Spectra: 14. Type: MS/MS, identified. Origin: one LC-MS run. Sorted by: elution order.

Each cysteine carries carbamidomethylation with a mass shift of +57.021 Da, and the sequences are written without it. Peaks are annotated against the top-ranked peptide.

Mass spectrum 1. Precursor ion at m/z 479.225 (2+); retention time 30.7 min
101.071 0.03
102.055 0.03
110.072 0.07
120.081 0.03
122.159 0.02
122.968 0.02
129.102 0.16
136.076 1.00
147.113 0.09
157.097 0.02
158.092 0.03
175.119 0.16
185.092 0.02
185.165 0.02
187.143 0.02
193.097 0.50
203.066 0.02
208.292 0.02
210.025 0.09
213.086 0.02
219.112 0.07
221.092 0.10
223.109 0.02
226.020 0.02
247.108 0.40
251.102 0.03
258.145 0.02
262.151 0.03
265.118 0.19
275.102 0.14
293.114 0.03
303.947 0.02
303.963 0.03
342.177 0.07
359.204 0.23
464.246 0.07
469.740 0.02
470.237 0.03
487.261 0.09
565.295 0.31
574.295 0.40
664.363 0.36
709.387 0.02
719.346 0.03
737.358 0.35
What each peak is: 136.076 -> Imm-Y | 193.097 -> a2 | 574.295 -> y5 | 737.358 -> y6 | 359.204 -> y3 | 175.119 -> y1 | 221.092 -> b2 | 487.261 -> y4 | 342.177 -> y3-NH3 | 262.151 -> y2 | 719.346 -> y6-H2O | 251.102 -> YS internal | 470.237 -> y4-NH3 | 101.071 -> Imm-Q | 158.092 -> y1-NH3 | 223.109 -> YS-CO internal | 157.097 -> PS-CO internal | 185.092 -> PS internal
Best hit: GYYSQPSR - 99%
Mods: none
Source protein: Tight junction protein 2 (Tjp2, Q9Z0U1)
Protein positions: 1154-1161
Precursor neutral mass: 956.435 Da
Residues the ladder does not order: G1-Y2

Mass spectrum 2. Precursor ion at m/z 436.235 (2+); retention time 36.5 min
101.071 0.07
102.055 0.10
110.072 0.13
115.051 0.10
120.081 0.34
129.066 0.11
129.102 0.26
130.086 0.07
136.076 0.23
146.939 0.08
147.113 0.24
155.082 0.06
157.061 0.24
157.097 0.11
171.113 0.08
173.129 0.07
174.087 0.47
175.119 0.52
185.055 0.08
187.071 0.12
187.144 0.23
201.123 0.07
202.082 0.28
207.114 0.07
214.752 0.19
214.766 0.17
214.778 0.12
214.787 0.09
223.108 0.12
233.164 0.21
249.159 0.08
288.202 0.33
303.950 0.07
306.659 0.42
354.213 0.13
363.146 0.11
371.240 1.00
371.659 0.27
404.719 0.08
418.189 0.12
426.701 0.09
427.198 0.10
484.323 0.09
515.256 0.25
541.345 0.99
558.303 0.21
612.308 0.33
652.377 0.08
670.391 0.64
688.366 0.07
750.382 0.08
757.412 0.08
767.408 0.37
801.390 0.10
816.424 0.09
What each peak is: 371.240 -> y3 | 541.345 -> y5 | 670.391 -> y6 | 175.119 -> y1 | 174.087 -> a2 | 202.082 -> b2 | 354.213 -> y3-NH3 | 102.055 -> Imm-E | 484.323 -> y4 | 185.055 -> b2-NH3 | 652.377 -> y6-H2O
Best hit: NSEGIPVR - 99%
Mods: none
Source protein: Elongator complex protein 1 (Elp1, Q7TT37)
Protein positions: 596-603
Precursor neutral mass: 870.455 Da
Residues the ladder does not order: N1-S2, P6-V7

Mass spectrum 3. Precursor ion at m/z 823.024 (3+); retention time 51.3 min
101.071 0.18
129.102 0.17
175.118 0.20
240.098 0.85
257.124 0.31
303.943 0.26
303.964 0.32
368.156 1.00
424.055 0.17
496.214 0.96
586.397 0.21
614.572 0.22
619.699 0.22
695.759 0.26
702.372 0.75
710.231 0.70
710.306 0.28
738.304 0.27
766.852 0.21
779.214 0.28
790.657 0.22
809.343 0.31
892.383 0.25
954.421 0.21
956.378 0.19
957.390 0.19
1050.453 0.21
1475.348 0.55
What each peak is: 368.156 -> b3 | 496.214 -> b4 | 240.098 -> b2 | 257.124 -> QQ internal | 809.343 -> y7 | 738.304 -> y6 | 892.383 -> y8-CH4SO | 1050.453 -> y17 2+ | 175.118 -> y1 | 956.378 -> y8 | 101.071 -> Imm-Q
Best hit: [-17.0265]-QQQQMEQEKQELM[+15.9949]ASM[+15.9949]EEAR - 90%
Mods: cyclisation to pyroglutamate on the N-terminus, oxidation on M13 and oxidation on M16
Source protein: Plectin (Plec, Q9QXS1)
Protein positions: 2682-2701
Precursor neutral mass: 2466.050 Da
Residues the ladder does not order: Q1-Q2, M5-L12, S15-A19

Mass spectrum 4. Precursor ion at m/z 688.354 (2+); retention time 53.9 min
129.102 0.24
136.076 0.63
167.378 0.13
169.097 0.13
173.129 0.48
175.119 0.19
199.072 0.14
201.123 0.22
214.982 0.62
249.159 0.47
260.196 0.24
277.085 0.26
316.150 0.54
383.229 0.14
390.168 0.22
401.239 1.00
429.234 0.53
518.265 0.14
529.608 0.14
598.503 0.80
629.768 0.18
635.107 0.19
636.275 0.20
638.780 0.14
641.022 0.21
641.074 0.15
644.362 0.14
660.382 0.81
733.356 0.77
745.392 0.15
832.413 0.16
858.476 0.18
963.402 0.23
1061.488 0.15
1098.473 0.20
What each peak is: 277.085 -> b2 | 390.168 -> b3 | 175.119 -> y1 | 858.476 -> y7 | 745.392 -> y6 | 518.265 -> y4
Best hit: M[+15.9949]ELQINIQNTR - 90%
Mods: oxidation on M1
Source protein: Rho GTPase-activating protein 10 (Arhgap10, Q6Y5D8)
Protein positions: 226-236
Precursor neutral mass: 1374.693 Da
Residues the ladder does not order: M1-E2, N6-I7, Q8-T10

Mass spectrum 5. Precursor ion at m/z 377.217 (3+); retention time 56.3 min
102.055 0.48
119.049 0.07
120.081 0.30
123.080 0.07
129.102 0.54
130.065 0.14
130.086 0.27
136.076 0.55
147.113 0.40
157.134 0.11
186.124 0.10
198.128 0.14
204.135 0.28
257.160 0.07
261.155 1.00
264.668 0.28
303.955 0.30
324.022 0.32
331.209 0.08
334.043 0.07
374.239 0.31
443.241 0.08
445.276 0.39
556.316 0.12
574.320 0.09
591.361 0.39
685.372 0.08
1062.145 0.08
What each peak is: 261.155 -> y3 | 129.102 -> y1-H2O | 102.055 -> Imm-E | 147.113 -> y1 | 445.276 -> y5 | 374.239 -> y4 | 120.081 -> b2-H2O 2+ | 204.135 -> y2 | 130.086 -> y1-NH3 | 186.124 -> y2-H2O | 574.320 -> y6 | 443.241 -> b3 | 685.372 -> b5 | 257.160 -> b2
Best hit: KQWLEALGGK - 99%
Mods: none
Source protein: Rho GTPase-activating protein 10 (Arhgap10, Q6Y5D8)
Protein positions: 361-370
Precursor neutral mass: 1128.629 Da
Residues the ladder does not order: K1-Q2

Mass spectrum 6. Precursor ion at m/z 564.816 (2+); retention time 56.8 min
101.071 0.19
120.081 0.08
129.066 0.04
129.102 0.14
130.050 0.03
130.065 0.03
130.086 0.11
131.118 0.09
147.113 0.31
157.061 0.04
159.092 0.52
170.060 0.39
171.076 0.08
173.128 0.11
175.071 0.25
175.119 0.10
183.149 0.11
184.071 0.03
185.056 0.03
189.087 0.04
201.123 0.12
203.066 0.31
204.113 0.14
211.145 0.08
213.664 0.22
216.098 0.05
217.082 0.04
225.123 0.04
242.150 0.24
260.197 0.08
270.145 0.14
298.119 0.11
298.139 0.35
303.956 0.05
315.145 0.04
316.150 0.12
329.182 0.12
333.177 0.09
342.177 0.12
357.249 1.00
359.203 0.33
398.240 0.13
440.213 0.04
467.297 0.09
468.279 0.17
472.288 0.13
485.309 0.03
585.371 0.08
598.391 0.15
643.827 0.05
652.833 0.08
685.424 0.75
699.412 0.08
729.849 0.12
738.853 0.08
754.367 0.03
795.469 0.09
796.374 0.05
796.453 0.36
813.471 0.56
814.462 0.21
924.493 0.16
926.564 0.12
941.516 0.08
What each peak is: 357.249 -> y3 | 685.424 -> y6 | 796.453 -> y7-NH3 | 298.139 -> b3-H2O | 147.113 -> y1 | 203.066 -> b2 | 175.071 -> a2 | 242.150 -> LQ internal | 101.071 -> Imm-Q | 468.279 -> y4-NH3 | 598.391 -> y5 | 129.102 -> y1-H2O | 398.240 -> y7-H2O 2+ | 201.123 -> SL internal | 316.150 -> b3 | 329.182 -> SLQ internal | 926.564 -> y8 | 173.128 -> SL-CO internal | 130.086 -> y1-NH3 | 183.149 -> PL-CO internal | 795.469 -> y7-H2O | 467.297 -> y4-H2O | 260.197 -> y2 | 211.145 -> PL internal | 216.098 -> QS internal | 185.056 -> b2-H2O | 485.309 -> y4 | 754.367 -> b7-H2O
Best hit: DSLQSLQPLK - 99%
Mods: none
Source protein: Signal-induced proliferation-associated 1-like protein 3 (Sipa1l3, G3X9J0)
Protein positions: 262-271
Precursor neutral mass: 1127.617 Da
Residues the ladder does not order: D1-S2
Further peaks fit a co-eluting peptide: WQNNLLPSR/2 at m/z 564.30, with 175.119 -> y1 | 315.145 -> b2 | 359.203 -> y3 | 472.288 -> y4 | 585.371 -> y5 | 699.412 -> y6 | 941.516 -> y8

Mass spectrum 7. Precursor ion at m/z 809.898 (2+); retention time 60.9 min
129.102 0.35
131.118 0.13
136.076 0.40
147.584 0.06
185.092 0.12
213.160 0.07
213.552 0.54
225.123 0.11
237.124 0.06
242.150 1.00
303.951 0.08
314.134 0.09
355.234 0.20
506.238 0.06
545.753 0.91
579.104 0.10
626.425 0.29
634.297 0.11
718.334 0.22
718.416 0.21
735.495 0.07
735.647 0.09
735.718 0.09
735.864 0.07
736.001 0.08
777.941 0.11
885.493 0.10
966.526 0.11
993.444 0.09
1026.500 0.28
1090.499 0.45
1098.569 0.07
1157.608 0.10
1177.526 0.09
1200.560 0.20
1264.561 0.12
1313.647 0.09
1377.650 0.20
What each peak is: 242.150 -> b2 | 545.753 -> y9 2+ | 1090.499 -> y9 | 1026.500 -> y9-CH4SO | 1377.650 -> y12 | 1200.560 -> y11-CH4SO | 355.234 -> b3 | 1264.561 -> y11 | 185.092 -> SP internal | 225.123 -> b2-NH3 | 634.297 -> y5 | 1313.647 -> y12-CH4SO | 993.444 -> y8 | 1177.526 -> y10 | 506.238 -> y4
Best hit: LQISSPPFDQPM[+15.9949]SR - 99%
Mods: oxidation on M12
Source protein: Cyclin-dependent kinase 17 (Cdk17, Q8K0D0)
Protein positions: 161-174
Precursor neutral mass: 1617.781 Da
Residues the ladder does not order: L1-Q2, P7-D9, P11-R14

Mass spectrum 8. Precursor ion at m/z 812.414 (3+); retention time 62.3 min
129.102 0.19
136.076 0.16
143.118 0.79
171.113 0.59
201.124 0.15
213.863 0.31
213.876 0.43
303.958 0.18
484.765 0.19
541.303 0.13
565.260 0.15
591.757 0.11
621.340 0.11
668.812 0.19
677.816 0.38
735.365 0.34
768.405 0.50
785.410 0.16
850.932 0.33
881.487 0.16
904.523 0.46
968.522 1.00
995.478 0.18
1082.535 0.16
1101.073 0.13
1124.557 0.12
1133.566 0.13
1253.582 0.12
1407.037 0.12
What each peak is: 968.522 -> y8 | 143.118 -> a2 | 171.113 -> b2 | 768.405 -> y6 | 904.523 -> y8-CH4SO | 677.816 -> b13 2+ | 735.365 -> b7 | 850.932 -> y15 2+ | 129.102 -> y1-H2O | 484.765 -> y8 2+ | 668.812 -> b13-H2O 2+ | 995.478 -> b9 | 881.487 -> y7 | 136.076 -> Imm-Y | 1082.535 -> b10 | 201.124 -> VT internal | 541.303 -> y9 2+ | 1253.582 -> b12 | 1124.557 -> y20-NH3 2+ | 621.340 -> y5
Best hit: AVTGYKDPYSGNTISLFQAM[+15.9949]KK - 90%
Mods: oxidation on M20
Source protein: Plectin (Plec, Q9QXS1)
Protein positions: 3576-3597
Precursor neutral mass: 2434.220 Da
Residues the ladder does not order: A1-V2, T3-D7, P8-Y9, G11-N12, Q18-K22

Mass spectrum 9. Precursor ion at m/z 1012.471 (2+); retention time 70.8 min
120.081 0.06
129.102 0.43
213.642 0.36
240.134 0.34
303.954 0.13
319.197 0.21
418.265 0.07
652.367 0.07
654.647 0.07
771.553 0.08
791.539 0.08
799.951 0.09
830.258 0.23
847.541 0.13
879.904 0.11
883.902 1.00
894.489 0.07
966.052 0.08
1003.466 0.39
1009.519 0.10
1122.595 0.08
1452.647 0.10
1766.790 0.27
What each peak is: 883.902 -> y16 2+ | 129.102 -> y1-H2O | 1003.466 -> parent-H2O 2+ | 240.134 -> b2-H2O | 1766.790 -> y16 | 319.197 -> y3 | 1009.519 -> y9 | 1122.595 -> y10 | 652.367 -> y6 | 894.489 -> y8 | 418.265 -> y4 | 120.081 -> Imm-F
Best hit: EKPDSDDDLDIESFVTAK - 90%
Mods: none
Precursor neutral mass: 2022.927 Da
Residues the ladder does not order: E1-K2, P3-D8, I11-E12, S13-F14, T16-K18

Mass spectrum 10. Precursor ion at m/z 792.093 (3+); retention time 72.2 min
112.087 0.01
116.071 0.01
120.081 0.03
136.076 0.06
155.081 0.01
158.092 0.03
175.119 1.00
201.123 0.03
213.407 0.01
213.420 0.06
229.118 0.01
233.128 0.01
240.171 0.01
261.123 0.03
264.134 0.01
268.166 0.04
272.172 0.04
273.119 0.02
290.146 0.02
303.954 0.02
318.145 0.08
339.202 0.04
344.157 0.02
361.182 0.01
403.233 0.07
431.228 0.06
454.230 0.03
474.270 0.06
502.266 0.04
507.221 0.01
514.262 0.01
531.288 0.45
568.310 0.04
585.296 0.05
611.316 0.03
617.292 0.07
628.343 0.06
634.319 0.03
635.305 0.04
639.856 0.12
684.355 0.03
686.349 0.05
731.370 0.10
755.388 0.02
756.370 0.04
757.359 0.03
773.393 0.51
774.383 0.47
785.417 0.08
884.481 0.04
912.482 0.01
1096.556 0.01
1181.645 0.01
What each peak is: 175.119 -> y1 | 639.856 -> y12 2+ | 785.417 -> y7 | 585.296 -> y5 | 686.349 -> y6 | 884.481 -> y8 | 272.172 -> y2 | 158.092 -> y1-NH3 | 912.482 -> b9 | 1181.645 -> y11 | 1096.556 -> b11 | 112.087 -> Imm-R-NH3
Best hit: GLLATQQAEPSPPSIVVTPSEPR - 90%
Mods: none
Source protein: Striated muscle-specific serine/threonine-protein kinase (Speg, Q62407)
Protein positions: 2854-2876
Precursor neutral mass: 2373.257 Da
Residues the ladder does not order: G1-E9, P10-S11, P13-I15, P19-E21

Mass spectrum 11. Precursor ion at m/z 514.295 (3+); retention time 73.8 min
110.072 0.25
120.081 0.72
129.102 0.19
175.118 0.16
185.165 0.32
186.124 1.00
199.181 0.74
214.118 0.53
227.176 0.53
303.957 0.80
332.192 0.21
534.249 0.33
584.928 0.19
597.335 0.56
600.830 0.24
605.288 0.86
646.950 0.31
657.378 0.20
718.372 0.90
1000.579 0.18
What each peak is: 186.124 -> a2 | 718.372 -> y7 | 605.288 -> y6 | 199.181 -> LI-CO internal | 597.335 -> b6 | 227.176 -> LI internal | 214.118 -> b2 | 534.249 -> y5 | 332.192 -> y3 | 129.102 -> y1-H2O
Best hit: NVIVNGLILASDGQK - 90%
Mods: none
Source protein: Isoleucine--tRNA ligase, cytoplasmic (Iars1, Q8BU30)
Protein positions: 586-600
Precursor neutral mass: 1539.863 Da
Residues the ladder does not order: N1-V2, I3-G6, S11-D12, G13-K15

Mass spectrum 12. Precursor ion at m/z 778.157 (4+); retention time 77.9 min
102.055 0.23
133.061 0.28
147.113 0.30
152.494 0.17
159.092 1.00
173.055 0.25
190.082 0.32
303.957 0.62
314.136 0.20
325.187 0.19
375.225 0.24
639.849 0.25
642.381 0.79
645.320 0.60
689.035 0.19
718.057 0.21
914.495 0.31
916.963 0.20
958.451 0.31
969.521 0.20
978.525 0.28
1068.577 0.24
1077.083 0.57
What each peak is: 642.381 -> y6 | 645.320 -> b7 | 958.451 -> b10 | 914.495 -> y17 2+ | 147.113 -> y1 | 978.525 -> y18 2+ | 639.849 -> y12 2+ | 375.225 -> y3 | 102.055 -> Imm-E | 718.057 -> y20 3+ | 969.521 -> y18-H2O 2+ | 314.136 -> PSE internal | 325.187 -> PVQ internal
Best hit: SSSKPSAPSEPVQLLEHGPPLEEAPAVLDK - 90%
Mods: none
Source protein: Striated muscle-specific serine/threonine-protein kinase (Speg, Q62407)
Protein positions: 1371-1400
Precursor neutral mass: 3108.599 Da
Residues the ladder does not order: S1-A7, P8-E10, P11-V12, L14-G18, P19-A24, P25-V27, L28-D29

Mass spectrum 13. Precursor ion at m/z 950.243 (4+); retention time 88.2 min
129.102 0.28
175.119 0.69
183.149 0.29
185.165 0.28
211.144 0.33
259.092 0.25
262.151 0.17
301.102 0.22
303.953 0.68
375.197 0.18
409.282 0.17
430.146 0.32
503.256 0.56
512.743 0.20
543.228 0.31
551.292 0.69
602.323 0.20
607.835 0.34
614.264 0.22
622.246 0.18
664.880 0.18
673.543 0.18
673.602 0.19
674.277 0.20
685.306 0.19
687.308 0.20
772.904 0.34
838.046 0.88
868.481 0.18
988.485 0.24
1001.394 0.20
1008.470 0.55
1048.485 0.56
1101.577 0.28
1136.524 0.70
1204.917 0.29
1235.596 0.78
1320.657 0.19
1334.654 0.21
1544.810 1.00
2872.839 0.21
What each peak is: 1544.810 -> y13 | 1235.596 -> y10 | 1136.524 -> y9 | 551.292 -> b11 2+ | 175.119 -> y1 | 503.256 -> y4 | 1008.470 -> y8 | 607.835 -> b12 2+ | 772.904 -> y13 2+ | 211.144 -> PL internal | 183.149 -> PL-CO internal | 1101.577 -> b11 | 259.092 -> EE internal | 988.485 -> b10 | 1334.654 -> y11 | 602.323 -> y5 | 375.197 -> y3 | 409.282 -> PLVV internal
Best hit: TSALKPSSSELLLAGSGAEEDPLPLVVQDQYVQEAR - 90%
Mods: none
Source protein: Rho guanine nucleotide exchange factor 17 (Arhgef17, Q80U35)
Protein positions: 553-588
Precursor neutral mass: 3796.943 Da
Residues the ladder does not order: T1-E10, L13-L23, P24-L25, D29-Y31, E34-A35

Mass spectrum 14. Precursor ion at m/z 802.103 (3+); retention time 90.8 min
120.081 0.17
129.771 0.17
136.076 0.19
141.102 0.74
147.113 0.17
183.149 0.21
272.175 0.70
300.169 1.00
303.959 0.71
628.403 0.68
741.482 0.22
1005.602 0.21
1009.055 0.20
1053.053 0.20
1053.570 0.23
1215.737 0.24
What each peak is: 300.169 -> b2 | 272.175 -> a2 | 628.403 -> y6 | 1215.737 -> y11 | 741.482 -> y7 | 1005.602 -> y9 | 1053.053 -> y19 2+ | 136.076 -> Imm-Y | 147.113 -> y1
Best hit: LWLEAM[+15.9949]DGKEPIYTLPAIISK - 90%
Mods: oxidation on M6
Source protein: Rho GTPase-activating protein 42 (Arhgap42, B2RQE8)
Protein positions: 330-350
Precursor neutral mass: 2403.287 Da
Residues the ladder does not order: L1-W2, L3-E10, P11-I12, Y13-T14, P16-S20

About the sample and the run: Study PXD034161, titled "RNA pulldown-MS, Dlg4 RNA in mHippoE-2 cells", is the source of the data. Material from Mus musculus was analysed. The peptides result from digestion with trypsin. Which instrument? Q Exactive HF.